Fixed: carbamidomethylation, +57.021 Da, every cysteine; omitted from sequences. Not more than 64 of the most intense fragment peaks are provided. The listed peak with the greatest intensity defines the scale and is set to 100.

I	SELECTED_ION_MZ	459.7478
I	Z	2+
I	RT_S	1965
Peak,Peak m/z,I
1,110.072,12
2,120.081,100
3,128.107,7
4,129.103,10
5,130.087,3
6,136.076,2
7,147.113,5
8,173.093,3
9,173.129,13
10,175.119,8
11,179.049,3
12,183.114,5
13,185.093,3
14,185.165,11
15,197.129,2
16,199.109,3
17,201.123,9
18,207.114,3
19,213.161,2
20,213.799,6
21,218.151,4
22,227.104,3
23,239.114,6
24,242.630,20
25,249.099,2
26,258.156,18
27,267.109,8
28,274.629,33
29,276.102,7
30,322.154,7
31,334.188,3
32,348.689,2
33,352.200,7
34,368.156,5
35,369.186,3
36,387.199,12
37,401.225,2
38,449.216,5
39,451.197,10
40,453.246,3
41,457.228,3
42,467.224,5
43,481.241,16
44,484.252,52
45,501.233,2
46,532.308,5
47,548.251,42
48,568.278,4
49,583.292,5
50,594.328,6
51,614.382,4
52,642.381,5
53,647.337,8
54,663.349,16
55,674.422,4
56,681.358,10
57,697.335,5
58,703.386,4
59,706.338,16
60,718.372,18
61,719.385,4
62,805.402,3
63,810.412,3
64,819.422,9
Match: VTADASGVAK
Assignment confidence: 90%
Modified residues: none | Chemical formula: C38H67N11O15 | Precursor error: -0.8 ppm | Explained intensity: 14% | Backbone bonds with an ion: 6 of 9 | Measured neutral mass: 917.481 Da | Cleavage: one end was not made by the enzyme
Peak annotations: 129.103 (y1-H2O); 130.087 (y1-NH3); 147.113 (y1); 173.129 (a2); 183.114 (b2-H2O); 201.123 (b2); 218.151 (y2); 532.308 (y6); 647.337 (y7); 718.372 (y8); 819.422 (y9)

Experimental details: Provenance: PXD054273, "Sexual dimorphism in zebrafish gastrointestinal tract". Species of origin: Danio rerio. Experimental condition: material: gastrointestinal tract. enzyme=trypsin. Which instrument and fragmentation? Q Exactive HF and HCD.